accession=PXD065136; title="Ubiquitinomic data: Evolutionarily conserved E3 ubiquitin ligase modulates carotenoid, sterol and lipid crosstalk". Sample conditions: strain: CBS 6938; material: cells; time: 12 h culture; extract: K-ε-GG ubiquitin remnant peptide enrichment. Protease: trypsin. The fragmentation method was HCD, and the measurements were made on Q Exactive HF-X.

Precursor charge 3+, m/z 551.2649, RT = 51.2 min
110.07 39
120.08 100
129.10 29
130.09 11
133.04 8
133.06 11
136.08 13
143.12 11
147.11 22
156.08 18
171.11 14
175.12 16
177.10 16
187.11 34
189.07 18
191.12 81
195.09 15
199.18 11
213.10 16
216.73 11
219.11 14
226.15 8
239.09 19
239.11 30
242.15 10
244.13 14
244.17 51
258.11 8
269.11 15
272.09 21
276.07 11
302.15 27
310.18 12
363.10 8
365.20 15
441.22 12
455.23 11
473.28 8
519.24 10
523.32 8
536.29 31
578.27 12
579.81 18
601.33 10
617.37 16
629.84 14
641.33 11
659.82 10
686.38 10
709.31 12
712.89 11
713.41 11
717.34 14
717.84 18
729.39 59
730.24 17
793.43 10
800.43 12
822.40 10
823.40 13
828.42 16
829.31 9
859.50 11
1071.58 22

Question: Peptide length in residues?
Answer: It has 15 residues.

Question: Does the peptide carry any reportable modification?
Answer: The answer is yes: carbamidomethylation on C4.

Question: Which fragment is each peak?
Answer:
147.11 y1
244.17 y2
617.37 y5
859.50 y8
1071.58 y10
536.29 y10 2+
579.81 y11 2+
659.82 y12 2+
717.34 y13 2+
219.11 b2
129.10 y1-H2O
130.09 y1-NH3
226.15 y2-H2O
191.12 a2
363.10 internal DC(+57.02)S
455.23 internal PDGGK
120.08 Imm-F
133.04 Imm-C(cam)
136.08 Imm-Y
717.84 y13 2+ iso1

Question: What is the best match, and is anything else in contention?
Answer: AFDC(+57.02)SPDGGKPYLPK
Match probability: 99%

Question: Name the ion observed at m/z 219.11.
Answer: The peak at m/z 219.11 belongs to b2, i.e. the first 2 residues (AF), charge 1+.